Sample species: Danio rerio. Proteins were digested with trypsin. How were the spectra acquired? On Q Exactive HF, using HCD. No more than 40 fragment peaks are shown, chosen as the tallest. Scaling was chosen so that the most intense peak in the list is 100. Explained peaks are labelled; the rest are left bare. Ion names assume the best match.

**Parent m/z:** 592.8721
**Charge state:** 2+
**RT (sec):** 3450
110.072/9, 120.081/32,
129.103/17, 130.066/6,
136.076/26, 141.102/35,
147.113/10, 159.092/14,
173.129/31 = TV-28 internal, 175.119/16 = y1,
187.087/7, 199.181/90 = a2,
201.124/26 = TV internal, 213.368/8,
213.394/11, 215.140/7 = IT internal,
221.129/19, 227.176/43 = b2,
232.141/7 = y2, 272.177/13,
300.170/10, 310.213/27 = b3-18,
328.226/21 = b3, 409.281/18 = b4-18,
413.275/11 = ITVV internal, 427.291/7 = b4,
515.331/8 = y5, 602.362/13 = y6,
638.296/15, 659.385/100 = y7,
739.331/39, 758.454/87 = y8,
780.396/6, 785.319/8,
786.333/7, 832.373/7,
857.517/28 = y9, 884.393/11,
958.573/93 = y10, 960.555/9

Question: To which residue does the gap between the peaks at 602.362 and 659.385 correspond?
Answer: The gap comes to 57.023. The residue that fits is glycine (G), residue mass 57.021.

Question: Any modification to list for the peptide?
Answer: Negative.

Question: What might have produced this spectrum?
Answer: IITVVGSGLIGR
Confidence: confident